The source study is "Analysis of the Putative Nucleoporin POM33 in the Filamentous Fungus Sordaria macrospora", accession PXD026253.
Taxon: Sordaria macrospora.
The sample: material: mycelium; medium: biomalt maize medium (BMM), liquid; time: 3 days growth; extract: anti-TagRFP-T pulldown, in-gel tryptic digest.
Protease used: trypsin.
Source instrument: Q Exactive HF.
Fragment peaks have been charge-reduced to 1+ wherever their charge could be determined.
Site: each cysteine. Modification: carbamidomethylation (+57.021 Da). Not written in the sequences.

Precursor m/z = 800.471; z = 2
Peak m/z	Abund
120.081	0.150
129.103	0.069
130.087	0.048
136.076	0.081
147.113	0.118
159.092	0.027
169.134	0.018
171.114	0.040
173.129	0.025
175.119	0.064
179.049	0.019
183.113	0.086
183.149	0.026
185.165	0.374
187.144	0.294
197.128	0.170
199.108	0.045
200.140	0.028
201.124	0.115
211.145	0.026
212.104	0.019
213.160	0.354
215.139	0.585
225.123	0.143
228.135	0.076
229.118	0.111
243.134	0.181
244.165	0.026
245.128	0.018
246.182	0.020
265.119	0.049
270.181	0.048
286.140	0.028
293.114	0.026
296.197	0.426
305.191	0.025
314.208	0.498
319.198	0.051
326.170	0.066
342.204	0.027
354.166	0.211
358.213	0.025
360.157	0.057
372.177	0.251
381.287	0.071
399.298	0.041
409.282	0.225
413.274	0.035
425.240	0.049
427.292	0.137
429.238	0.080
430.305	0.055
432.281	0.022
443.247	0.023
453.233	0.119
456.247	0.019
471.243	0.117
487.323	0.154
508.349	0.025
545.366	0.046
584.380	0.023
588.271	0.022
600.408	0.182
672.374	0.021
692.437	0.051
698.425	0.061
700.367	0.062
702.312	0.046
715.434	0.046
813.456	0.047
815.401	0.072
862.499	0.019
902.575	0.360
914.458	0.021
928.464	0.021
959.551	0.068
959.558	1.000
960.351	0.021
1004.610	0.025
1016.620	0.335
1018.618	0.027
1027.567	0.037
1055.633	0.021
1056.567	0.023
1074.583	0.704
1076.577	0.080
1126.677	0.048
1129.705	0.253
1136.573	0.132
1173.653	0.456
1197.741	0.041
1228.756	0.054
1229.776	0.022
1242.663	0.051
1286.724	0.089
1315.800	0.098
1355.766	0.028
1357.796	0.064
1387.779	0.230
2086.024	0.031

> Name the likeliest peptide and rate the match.
* LVTLVDPFDLGGLIK (0.99)

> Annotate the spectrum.
120.081 Imm-F; 129.103 y1-H2O; 130.087 y1-NH3; 147.113 y1; 171.114 int. LG; 173.129 int. VT-CO; 183.113 int. VT-H2O; 185.165 a2; 187.144 int. TL-CO; 197.128 int. TL-H2O; 201.124 int. VT; 213.160 b2; 215.139 int. TL; 228.135 int. LGG; 229.118 int. DL; 245.128 int. PF; 286.140 int. DLG; 296.197 b3-H2O; 314.208 b3; 360.157 int. DPF; 399.298 a4; 409.282 b4-H2O; 413.274 y4-NH3; 425.240 int. LVDP; 427.292 b4; 429.238 int. TLVD; 430.305 y4; 487.323 y5; 508.349 b5-H2O; 600.408 y6; 715.434 y7; 862.499 y8; 959.558 y9; 1056.567 y10-H2O; 1074.583 y10; 1173.653 y11; 1387.779 y13

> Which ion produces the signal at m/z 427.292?
The peak at m/z 427.292 is b4: the first 4 residues (LVTL), charge 1+.

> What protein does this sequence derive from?
RTA1 domain protein (SMACR_03520, A0A8S9A5E0), residues 298 to 312.